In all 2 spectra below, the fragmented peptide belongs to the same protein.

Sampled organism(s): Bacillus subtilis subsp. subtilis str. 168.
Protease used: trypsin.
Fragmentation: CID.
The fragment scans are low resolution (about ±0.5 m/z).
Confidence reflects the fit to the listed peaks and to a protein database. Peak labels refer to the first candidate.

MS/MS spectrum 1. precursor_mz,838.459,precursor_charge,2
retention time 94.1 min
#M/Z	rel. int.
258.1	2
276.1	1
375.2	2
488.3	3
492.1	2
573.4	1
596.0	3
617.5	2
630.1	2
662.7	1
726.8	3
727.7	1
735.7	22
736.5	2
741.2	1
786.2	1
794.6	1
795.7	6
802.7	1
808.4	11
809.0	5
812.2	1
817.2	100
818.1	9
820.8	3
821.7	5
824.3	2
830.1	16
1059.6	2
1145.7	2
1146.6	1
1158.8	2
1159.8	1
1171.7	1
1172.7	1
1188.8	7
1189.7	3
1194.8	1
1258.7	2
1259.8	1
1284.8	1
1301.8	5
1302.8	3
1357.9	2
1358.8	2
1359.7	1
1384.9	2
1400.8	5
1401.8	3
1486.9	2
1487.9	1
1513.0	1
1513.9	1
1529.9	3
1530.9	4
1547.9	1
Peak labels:
375.2,y3
488.3,y4
617.5,y5
1158.8,y10
735.7,y13^2
1188.8,b10
1301.8,b11
1400.8,b12
1529.9,b13
1159.8,y10 isotope
1189.7,b10 isotope
1302.8,b11 isotope
1401.8,b12 isotope
1530.9,b13 isotope
Ranked matches:
1. [Carbamyl]-YPTLSLRNAEIVEK | 90%

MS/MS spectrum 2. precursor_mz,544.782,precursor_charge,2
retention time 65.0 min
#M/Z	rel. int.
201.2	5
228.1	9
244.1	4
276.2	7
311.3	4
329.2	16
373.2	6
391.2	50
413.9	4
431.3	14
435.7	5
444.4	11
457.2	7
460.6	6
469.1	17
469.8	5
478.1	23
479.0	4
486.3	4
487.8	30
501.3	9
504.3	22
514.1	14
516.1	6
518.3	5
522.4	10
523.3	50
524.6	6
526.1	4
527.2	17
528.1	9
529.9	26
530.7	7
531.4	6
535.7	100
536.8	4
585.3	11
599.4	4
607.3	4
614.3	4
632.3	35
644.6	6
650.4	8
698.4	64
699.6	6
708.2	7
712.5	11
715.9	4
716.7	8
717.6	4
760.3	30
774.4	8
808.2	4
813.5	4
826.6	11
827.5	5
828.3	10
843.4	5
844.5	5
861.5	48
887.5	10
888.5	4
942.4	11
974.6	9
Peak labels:
276.2,y2
391.2,y3
504.3,y4
632.3,y5
760.3,y6
861.5,y7
431.3,y7^2
974.6,y8
487.8,y8^2
228.1,b2
329.2,b3
457.2,b4
585.3,b5
698.4,b6
813.5,b7
942.4,b8
373.2,y3-H2O
614.3,y5-H2O
843.4,y7-H2O
311.3,b3-H2O
535.7,precursor-H2O^2
Ranked matches:
1. [Carbamyl]-AITQQLDEK | 85%

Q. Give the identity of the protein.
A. Isoleucine--tRNA ligase (ileS, Q45477).

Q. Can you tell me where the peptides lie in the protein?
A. AITQQLDEK (372-380), YPTLSLRNAEIVEK (904-917).

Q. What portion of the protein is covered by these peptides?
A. The covered part amounts to 23 of 921 residues (2%).